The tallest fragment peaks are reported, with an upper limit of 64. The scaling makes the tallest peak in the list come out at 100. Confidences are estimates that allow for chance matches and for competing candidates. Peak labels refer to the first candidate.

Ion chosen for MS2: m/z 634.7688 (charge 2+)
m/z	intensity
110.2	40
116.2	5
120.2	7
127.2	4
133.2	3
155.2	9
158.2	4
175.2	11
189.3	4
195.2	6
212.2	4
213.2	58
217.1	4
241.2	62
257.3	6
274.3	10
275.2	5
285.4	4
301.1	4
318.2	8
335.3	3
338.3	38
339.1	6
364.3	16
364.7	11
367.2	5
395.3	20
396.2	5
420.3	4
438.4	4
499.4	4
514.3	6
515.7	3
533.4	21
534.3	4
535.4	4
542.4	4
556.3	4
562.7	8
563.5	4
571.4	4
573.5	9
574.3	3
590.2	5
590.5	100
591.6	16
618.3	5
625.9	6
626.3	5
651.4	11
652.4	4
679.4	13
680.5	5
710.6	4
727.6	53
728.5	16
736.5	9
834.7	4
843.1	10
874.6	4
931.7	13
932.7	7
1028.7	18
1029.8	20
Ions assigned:
m/z 175.2: y1
m/z 335.3: y2
m/z 533.4: y4
m/z 590.5: y5
m/z 727.6: y6
m/z 364.3: y6++
m/z 874.6: y7
m/z 931.7: y8
m/z 1028.7: y9
m/z 241.2: b2
m/z 338.3: b3
m/z 395.3: b4
m/z 542.4: b5
m/z 679.4: b6
m/z 736.5: b7
m/z 318.2: y2-NH3
m/z 573.5: y5-NH3
m/z 710.6: y6-NH3
m/z 116.2: a1
m/z 213.2: a2
m/z 367.2: a4
m/z 651.4: a6
m/z 625.9: prec-H2O++
m/z 110.2: imm H
m/z 120.2: imm F
m/z 396.2: b4 isotope
m/z 534.3: y4 isotope
m/z 574.3: y5-NH3 isotope
m/z 591.6: y5 isotope
m/z 680.5: b6 isotope
m/z 728.5: y6 isotope
m/z 932.7: y8 isotope
Potential peptides:
  C(+39.99)PPGFHGPTC(+57.02)R: 90%
Precursor mass error: +0.3 ppm
Share of listed intensity explained: 77%
Bonds covered: 8 of 10
Source protein: Neurogenic locus notch homolog protein 1 (Notch1, Q01705)
Protein positions: 166-176
Organism: Mus musculus
Observed mass: 1267.523 Da

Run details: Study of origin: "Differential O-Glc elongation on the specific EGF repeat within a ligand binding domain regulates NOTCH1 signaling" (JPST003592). Organisms in this study: Homo sapiens and Mus musculus. Proteolysis: trypsin. The spectra come from Orbitrap Fusion, and fragmentation was by HCD. Fragment masses are of low resolution, good to about 0.5 m/z.